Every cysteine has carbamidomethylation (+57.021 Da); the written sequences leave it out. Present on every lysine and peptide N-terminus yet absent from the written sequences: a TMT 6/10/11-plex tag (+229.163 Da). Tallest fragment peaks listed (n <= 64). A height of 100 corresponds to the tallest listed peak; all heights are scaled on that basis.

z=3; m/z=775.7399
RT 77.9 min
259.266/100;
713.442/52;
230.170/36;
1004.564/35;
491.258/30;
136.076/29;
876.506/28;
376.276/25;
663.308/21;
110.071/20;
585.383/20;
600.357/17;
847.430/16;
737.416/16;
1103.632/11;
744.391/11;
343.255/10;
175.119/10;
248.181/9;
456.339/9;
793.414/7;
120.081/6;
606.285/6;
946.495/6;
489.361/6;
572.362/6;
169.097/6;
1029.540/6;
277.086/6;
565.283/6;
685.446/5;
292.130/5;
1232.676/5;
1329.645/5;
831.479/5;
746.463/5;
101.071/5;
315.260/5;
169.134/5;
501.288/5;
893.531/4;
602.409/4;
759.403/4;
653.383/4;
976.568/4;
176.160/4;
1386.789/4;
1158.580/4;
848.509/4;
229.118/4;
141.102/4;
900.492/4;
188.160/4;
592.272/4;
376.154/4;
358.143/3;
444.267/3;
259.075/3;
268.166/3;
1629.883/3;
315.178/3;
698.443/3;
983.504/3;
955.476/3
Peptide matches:
  ILEQYQVEM(+15.99)VAIGN(+0.98)GTASR (0.99)
Intensity explained: 55%
Protein match: Uncharacterized protein YdcI (ydcI, O31489)
Position in protein: 370-388
Observed mass: 2324.198 Da
Stretches of unproven order: A11-I12, G15-S18
Identified fragments:
259.266/100 (?);
713.442/52 (b4);
230.170/36 (intact tag);
1004.564/35 (b6);
491.258/30 (y5);
136.076/29 (Imm-Y);
876.506/28 (b5);
376.276/25 (?);
663.308/21 (y7);
110.071/20 (?);
585.383/20 (b3);
600.357/17 (?);
847.430/16 (y9);
737.416/16 (?);
1103.632/11 (b7);
744.391/11 (?);
343.255/10 (b1);
175.119/10 (y1);
248.181/9 (?);
456.339/9 (b2);
793.414/7 (?);
120.081/6 (?);
606.285/6 (y6);
946.495/6 (y10);
489.361/6 (?);
572.362/6 (?);
169.097/6 (?);
1029.540/6 (y11-CH4SO);
277.086/6 (int(EM(+15.99)));
565.283/6 (?);
685.446/5 (a4);
292.130/5 (int(QY));
1232.676/5 (b8);
1329.645/5 (?);
831.479/5 (?);
746.463/5 (?);
101.071/5 (Imm-Q);
315.260/5 (a1);
169.134/5 (?);
501.288/5 (?);
893.531/4 (?);
602.409/4 (?);
759.403/4 (?);
653.383/4 (?);
976.568/4 (a6);
176.160/4 (?);
1386.789/4 (?);
1158.580/4 (y12-CH4SO);
848.509/4 (a5);
229.118/4 (int(VE));
141.102/4 (?);
900.492/4 (?);
188.160/4 (?);
592.272/4 (?);
376.154/4 (int(VEM(+15.99)));
358.143/3 (int(VEM(+15.99)-H2O));
444.267/3 (?);
259.075/3 (int(EM(+15.99)-H2O));
268.166/3 (?);
1629.883/3 (?);
315.178/3 (y3-H2O);
698.443/3 (?);
983.504/3 (?);
955.476/3 (?)

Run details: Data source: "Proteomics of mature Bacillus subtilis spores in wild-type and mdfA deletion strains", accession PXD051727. Taxon: Bacillus subtilis PY79. Conditions of this sample: strain: PY79; material: mature spores; extract: high pH reversed-phase peptide fraction; fraction: 3. The proteins were cleaved with trypsin. Mass spectrometer used: Orbitrap Fusion.